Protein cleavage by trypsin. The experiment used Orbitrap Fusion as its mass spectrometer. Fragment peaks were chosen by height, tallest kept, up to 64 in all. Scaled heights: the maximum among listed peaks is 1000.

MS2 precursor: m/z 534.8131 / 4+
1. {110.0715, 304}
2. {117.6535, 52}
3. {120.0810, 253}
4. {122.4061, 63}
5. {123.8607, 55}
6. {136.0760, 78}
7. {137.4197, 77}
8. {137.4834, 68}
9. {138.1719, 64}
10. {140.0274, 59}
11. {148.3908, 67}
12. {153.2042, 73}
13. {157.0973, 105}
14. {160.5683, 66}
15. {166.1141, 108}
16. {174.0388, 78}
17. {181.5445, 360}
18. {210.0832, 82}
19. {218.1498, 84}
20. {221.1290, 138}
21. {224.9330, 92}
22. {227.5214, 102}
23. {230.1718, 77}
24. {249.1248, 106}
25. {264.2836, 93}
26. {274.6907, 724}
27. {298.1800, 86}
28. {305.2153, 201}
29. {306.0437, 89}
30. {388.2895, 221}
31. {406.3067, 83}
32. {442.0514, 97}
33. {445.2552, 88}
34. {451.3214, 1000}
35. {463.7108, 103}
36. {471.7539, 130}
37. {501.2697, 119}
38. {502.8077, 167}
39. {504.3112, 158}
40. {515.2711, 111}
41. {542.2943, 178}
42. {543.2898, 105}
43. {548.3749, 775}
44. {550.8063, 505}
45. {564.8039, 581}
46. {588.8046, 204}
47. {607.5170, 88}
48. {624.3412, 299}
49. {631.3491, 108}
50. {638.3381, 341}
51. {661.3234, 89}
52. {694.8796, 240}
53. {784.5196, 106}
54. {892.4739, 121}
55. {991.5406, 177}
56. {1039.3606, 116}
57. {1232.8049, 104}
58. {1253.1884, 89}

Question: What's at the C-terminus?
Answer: K, lysine.

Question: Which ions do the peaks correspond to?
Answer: y1 +K[TMTpro] = 451.3214, y2 +P = 548.3749, y2²⁺ = 274.6907, b6 = 991.5406, b7²⁺ +H = 564.8039, b8²⁺ +F = 638.3381, b9²⁺ +L = 694.8796, imm(H) = 110.0715, imm(F) = 120.0810, cleaved tag = 305.2153

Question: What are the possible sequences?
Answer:
* VSK[TMTpro]EQDHFLISPK[TMTpro] (confident, 99%)

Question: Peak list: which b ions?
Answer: b6, b7, b8 and b9.

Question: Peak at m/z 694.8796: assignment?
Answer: You are looking at b9²⁺ at m/z 694.8796, which corresponds to the first 9 residues (VSKEQDHFL), charge 2+.

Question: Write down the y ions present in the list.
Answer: y1 and y2.

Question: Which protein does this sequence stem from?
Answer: Beta-adducin (Add2, Q9QYB8), residues 161 to 173.